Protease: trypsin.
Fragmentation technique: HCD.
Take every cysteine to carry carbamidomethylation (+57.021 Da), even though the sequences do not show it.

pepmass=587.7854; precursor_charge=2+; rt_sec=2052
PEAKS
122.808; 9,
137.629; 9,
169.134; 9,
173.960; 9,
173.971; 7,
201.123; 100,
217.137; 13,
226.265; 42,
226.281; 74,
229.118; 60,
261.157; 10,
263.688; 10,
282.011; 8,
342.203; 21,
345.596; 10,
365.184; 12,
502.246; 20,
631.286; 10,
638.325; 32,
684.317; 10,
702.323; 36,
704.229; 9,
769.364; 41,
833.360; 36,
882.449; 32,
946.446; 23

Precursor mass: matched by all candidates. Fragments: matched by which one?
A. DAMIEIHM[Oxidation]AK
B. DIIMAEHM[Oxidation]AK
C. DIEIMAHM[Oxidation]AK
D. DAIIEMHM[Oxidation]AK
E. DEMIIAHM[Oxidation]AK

Candidate B.

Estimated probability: 99%
Labelled peaks: a2 201.12, b2 229.12, b3 342.20, y3 365.18, y4 502.25, y5 631.29, y6-CH4SO 638.33, y6-H2O 684.32, y6 702.32, y7-CH4SO 769.36, y7 833.36, y8-CH4SO 882.45, y8 946.45